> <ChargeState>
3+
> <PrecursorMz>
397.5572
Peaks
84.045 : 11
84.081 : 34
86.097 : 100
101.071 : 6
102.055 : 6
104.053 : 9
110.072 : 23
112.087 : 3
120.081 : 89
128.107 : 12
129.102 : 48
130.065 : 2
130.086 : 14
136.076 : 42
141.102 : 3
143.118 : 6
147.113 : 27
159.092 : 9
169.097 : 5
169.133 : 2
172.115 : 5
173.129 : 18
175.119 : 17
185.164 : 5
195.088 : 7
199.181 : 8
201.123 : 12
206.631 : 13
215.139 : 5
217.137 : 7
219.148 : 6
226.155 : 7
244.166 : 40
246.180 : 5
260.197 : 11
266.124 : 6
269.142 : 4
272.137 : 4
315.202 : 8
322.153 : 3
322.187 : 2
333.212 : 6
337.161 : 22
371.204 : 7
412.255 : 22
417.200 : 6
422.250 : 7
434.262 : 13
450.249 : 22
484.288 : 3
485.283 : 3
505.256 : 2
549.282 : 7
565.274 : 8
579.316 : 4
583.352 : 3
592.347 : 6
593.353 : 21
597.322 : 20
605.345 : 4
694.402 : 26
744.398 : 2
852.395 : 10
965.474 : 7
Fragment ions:
m/z 147.11: y1
m/z 244.17: y2
m/z 315.20: y3
m/z 412.26: y4
m/z 206.63: y4(2+)
m/z 565.27: b4
m/z 129.10: y1-H2O
m/z 130.09: y1-NH3
m/z 226.16: y2-H2O
m/z 84.08: K-NH3 immonium
m/z 86.10: L/I immonium
m/z 136.08: Y immonium
m/z 159.09: W immonium
Ranking:
1. SKWYLTPAPK (confident, 99%)
Modifications: none
Chemical formula: C58H87N13O14
Calculated mass: 1189.6495 Da
Explained intensity: 42%
Backbone bonds with an ion: 5 of 9
Protein: Tudor domain-containing protein (NEMVEDRAFT_v1g246510, A7SP53)
Protein positions: 1680-1689
Neutral mass: 1189.650 Da
Order not shown by the fragments: S1-Y4, L5-T6

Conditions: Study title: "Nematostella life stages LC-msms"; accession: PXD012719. The biological material was derived from Nematostella vectensis. Proteins were subjected to digestion with trypsin. The mass spectrometer used for acquisition was Q Exactive. Fragment m/z values are singly charged equivalents where a charge could be assigned, and as recorded otherwise.